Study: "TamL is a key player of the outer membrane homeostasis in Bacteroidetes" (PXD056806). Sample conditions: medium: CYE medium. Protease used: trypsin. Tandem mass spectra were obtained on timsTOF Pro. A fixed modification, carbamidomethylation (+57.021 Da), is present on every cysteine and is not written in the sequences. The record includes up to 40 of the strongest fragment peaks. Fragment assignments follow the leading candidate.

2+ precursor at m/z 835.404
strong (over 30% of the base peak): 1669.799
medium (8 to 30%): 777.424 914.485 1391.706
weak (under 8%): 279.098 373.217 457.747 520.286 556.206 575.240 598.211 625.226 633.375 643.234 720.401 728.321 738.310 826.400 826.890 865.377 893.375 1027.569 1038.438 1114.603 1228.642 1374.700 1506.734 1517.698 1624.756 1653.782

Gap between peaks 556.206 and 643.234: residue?
The interval measures 87.028 and matches serine (S), residue mass 87.032.

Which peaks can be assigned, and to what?
y3+ at 373.217 | y4+ at 520.286 | y5+ at 633.375 | y6+ at 720.401 | y7+ at 777.424 | y8+ at 914.485 | y8++ at 457.747 | y9+ at 1027.569 | y10+ at 1114.603 | y11+ at 1228.642 | y12+ at 1391.706 | y13+ at 1506.734 | b2+ at 279.098 | b4+ at 556.206 | b5+ at 643.234 | b7+ at 893.375 | y12-NH3+ at 1374.700 | b5-H2O+ at 625.226 | b6-H2O+ at 738.310 | parent-H2O++ at 826.400 | parent-NH3++ at 826.890 | parent+ at 1669.799

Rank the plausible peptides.
YDYNSIHGSIFTPR 99%

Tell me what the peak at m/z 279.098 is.
The peak at m/z 279.098 comes from b2+, that is, the first 2 residues (YD), charge 1+.